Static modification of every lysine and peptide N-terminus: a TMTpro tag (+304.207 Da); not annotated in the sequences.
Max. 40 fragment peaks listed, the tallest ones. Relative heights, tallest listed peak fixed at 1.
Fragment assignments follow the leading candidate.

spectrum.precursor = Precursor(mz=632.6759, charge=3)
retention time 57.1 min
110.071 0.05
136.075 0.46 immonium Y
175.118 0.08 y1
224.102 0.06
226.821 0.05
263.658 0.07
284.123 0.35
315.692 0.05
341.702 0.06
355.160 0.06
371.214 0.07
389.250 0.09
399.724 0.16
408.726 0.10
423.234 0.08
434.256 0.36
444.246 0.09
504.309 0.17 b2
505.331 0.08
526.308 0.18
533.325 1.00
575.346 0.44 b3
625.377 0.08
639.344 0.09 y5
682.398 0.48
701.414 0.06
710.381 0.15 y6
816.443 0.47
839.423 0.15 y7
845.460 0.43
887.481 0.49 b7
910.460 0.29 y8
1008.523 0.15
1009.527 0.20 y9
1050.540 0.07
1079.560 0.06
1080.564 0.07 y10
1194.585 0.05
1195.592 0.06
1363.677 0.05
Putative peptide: AQAPSGAVAEATLYSR
Reliability: 99%
Modifications: only the fixed ones
Calculated monoisotopic mass: 1895.0073 Da
Error: -0.8 ppm
Intensity explained: 35%
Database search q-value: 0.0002
From protein: Cis/trans isomerase (cti, Q6MMH8)
Organism: Bdellovibrio bacteriovorus
Precursor neutral mass: 1895.006 Da
Order not shown by the fragments: A1-Q2, P4-G6, T12-S15
Likely also present: EVPADAYYGVHTLR/3 at m/z 632.34, with y3 389.25, y4 526.31, b2 533.33, y5 625.38, y6 682.40, b4 701.41, b5 816.44, y7 845.46, y8 1008.52, b7 1050.54, y9 1079.56, y10 1194.59

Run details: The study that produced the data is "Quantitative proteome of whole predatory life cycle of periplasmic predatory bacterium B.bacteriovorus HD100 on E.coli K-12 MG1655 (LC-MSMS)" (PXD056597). Source organism: Bdellovibrio bacteriovorus HD100. The sample: strain: HD100 and K-12 MG1655; material: cell pellet; genotype: wild type; medium: Ca/HEPES buffer. The peptides come from proteins digested with trypsin. Mass spectrometer: Orbitrap Fusion Lumos.